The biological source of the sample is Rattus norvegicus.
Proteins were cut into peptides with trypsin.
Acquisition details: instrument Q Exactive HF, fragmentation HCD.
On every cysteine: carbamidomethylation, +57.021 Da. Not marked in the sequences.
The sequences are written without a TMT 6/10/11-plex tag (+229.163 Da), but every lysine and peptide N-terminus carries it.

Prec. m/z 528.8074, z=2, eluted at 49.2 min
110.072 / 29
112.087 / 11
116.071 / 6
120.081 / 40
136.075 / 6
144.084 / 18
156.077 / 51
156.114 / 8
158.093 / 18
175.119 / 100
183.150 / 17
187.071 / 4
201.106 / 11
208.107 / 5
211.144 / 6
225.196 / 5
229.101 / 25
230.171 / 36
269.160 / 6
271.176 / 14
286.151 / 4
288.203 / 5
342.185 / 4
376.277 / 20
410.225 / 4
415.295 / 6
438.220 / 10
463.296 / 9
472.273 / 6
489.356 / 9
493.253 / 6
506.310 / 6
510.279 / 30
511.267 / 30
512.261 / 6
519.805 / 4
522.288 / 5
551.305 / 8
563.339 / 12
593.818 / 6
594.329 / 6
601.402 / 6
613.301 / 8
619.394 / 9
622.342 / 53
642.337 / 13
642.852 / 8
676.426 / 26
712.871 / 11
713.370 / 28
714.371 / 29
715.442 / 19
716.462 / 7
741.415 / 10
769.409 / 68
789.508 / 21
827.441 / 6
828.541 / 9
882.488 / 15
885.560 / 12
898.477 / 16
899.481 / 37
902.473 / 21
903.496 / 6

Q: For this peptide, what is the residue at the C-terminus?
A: Arginine, R.

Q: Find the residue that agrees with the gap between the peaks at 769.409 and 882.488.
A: The gap is 113.079, which matches leucine or isoleucine (L/I), residue mass 113.084.

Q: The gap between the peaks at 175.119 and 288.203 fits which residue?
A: The interval measures 113.084 and matches leucine or isoleucine (L/I), residue mass 113.084.

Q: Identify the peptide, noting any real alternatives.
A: FSSAFIR
Probability correct: 0.95

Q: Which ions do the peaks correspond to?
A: y1 (175.119), b5 (769.409), b4 (622.342), imm F (120.081), cleaved tag (230.171), y1-NH3 (158.093), b6 (882.488), y2-NH3 (271.176), imm R-NH3 (112.087), a5 (741.415), b3 (551.305), y4 (506.310), y2 (288.203), prec-H2O 2+ (519.805)